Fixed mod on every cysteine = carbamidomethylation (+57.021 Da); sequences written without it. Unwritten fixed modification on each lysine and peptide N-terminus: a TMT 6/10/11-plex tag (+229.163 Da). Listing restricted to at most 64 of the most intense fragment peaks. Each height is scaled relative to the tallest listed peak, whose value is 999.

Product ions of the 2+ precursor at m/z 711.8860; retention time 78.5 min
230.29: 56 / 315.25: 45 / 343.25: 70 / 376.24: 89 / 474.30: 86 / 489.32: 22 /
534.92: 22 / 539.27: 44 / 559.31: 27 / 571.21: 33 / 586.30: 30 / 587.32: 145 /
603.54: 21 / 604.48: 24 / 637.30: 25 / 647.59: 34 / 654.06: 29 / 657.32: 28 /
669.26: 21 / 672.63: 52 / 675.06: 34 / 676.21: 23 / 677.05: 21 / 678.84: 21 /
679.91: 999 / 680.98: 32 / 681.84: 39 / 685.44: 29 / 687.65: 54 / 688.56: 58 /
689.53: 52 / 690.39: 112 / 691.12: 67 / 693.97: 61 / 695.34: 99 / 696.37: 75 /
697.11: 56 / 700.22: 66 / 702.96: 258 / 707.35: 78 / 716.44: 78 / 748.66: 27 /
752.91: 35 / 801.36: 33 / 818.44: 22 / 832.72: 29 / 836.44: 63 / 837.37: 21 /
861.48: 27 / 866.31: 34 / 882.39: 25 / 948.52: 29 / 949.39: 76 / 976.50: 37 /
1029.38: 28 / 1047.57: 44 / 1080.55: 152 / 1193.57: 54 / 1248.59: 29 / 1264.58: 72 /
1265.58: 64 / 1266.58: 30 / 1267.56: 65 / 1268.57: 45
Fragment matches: y6 = 707.35; y7 +E = 836.44; y8 +L = 949.39; y9 +M = 1080.55; b1 +L = 343.25; b2 +M = 474.30; b3 +L = 587.32; b4 +E = 716.44; b6 +PY = 976.50; b9 +GSQ = 1248.59; y6-NH3 = 690.39; y7-H2O = 818.44; a1 = 315.25; a3 = 559.31; a6 = 948.52; parent-H2O 2+ = 702.96; y7 M+1 = 837.37
Leading candidate: LMLEPYGSQR
Confidence: 99%
Mods: only the fixed ones
Molecular formula: C60[13C]4H104N15[15N]O18S
Error: +2.4 ppm
Share of listed intensity explained: 31%
Backbone bonds with an ion: 6 of 9
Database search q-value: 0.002
Protein: Mediator of RNA polymerase II transcription subunit 13 (MED13, Q9UHV7)
Position in protein: 1358-1367
Taxon: Homo sapiens
Observed mass: 1421.757 Da

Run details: The biological material was derived from Homo sapiens. Conditions of this sample: run type: fraction series; strain: Jurkat; material: cells; health: T-cell acute lymphoblastic leukemia cell line; time: 4 hours; tmt channels: vehicle (DMSO) x3, ALV1 1 µM, ALV2 1 µM; fraction: 4. Protease used: trypsin. MS instrument: Orbitrap Fusion Lumos | fragmentation: CID. MS2 resolution: low (0.5 m/z tolerance).